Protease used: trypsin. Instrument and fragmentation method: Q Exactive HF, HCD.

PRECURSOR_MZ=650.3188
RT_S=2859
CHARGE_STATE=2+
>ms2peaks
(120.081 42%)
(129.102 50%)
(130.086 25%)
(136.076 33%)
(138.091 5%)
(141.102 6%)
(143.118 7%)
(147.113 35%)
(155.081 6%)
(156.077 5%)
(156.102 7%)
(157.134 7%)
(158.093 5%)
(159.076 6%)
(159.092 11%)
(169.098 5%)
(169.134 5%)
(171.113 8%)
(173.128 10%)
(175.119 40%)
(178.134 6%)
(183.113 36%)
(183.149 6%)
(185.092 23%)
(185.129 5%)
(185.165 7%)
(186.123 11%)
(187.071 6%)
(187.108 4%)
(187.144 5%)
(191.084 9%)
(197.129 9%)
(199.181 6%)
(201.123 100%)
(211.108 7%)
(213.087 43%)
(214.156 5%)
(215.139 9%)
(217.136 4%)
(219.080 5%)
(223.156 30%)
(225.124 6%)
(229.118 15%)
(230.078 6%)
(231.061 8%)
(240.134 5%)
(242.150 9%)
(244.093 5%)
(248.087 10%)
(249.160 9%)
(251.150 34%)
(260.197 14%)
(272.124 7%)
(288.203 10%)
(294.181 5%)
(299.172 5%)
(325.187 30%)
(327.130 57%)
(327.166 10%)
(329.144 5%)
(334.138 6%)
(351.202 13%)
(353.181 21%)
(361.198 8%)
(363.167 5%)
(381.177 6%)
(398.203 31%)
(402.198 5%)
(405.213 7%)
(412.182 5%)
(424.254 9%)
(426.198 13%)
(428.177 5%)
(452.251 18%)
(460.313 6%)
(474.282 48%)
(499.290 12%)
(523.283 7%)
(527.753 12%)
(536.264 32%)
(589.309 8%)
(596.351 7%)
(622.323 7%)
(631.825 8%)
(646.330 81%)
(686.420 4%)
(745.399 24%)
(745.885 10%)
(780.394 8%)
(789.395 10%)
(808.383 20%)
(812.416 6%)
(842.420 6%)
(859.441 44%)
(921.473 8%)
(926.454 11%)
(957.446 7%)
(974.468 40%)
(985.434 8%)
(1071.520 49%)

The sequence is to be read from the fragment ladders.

Precursor: m/z 650.3188; charge: 2+; neutral mass: 1298.623 Da.

y ladder (C-terminus first), start = water + proton (19.018):
y1 175.119: +156.101 = R
y2 288.203: +113.084 = L/I
y3 474.282: +186.079 = W
y4 589.309: +115.027 = D
y5 646.330: +57.021 = G
y6 745.399: +99.069 = V
y7 859.441: +114.042 = N
y8 974.468: +115.027 = D
y9 1071.520: +97.052 = P
From the last y ion to the whole peptide (MH+): 228.11 = a gap that fits D + L/I, or E + V, or M + P (order open)

Putting the steps together: [228.11]PDNVGDWLR. This is not a full sequence. Each L may be isoleucine.

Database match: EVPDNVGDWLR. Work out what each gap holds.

EV weighs 228.111, for the gap of 228.11.
Calculated mass 1298.626 Da; observed 1298.623 Da.

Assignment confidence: 99%
Assignments: a2 at 201.123 | y5 at 646.330 | PDN internal at 327.130 | y9 at 1071.520 | y3 at 474.282 | y7 at 859.441 | y8 at 974.468 | y1 at 175.119 | y9++ at 536.264 | y6 at 745.399 | b2 at 229.118 | VPDN internal at 426.198 | y9-NH3++ at 527.753 | W immonium at 159.092 | y2 at 288.203 | y4 at 589.309 | b2-H2O at 211.108 | y8-NH3 at 957.446 | VGD internal at 272.124 | y7-NH3 at 842.420 | DNV internal at 329.144 | y1-NH3 at 158.093